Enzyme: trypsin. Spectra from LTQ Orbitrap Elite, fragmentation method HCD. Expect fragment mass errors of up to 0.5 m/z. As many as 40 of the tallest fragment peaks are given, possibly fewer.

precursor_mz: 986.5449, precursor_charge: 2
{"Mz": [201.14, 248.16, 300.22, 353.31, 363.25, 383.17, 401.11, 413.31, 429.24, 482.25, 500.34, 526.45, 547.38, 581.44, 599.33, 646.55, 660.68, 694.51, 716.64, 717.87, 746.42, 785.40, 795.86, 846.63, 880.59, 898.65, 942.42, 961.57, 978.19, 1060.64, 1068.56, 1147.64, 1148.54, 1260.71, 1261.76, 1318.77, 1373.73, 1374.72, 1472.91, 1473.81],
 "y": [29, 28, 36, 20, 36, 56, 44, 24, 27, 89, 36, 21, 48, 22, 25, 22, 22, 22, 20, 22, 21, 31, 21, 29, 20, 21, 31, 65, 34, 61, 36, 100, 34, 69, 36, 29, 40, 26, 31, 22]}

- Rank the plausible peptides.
  EAVTVVLLSVDEAVALDTK, near certain

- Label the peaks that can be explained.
  * 248.16 = y2
* 363.25 = y3
* 547.38 = y5
* 646.55 = y6
* 846.63 = y8
* 961.57 = y9
* 1060.64 = y10
* 1147.64 = y11
* 1260.71 = y12
* 1373.73 = y13
* 1472.91 = y14
* 201.14 = b2
* 300.22 = b3
* 401.11 = b4
* 500.34 = b5
* 599.33 = b6
* 383.17 = b4-H2O
* 482.25 = b5-H2O
* 581.44 = b6-H2O
* 694.51 = b7-H2O
* 1148.54 = y11 isotope
* 1261.76 = y12 isotope
* 1374.72 = y13 isotope
* 1473.81 = y14 isotope

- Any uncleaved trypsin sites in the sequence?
  None.

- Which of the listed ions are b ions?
  b2, b3, b4, b5 and b6.

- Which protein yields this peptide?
  SLH domain-containing protein (Ccel_3398, B8I1Q1, Ruminiclostridium cellulolyticum), residues 843 to 861.

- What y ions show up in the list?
  y2, y3, y5, y6, y8, y9, y10, y11, y12, y13 and y14.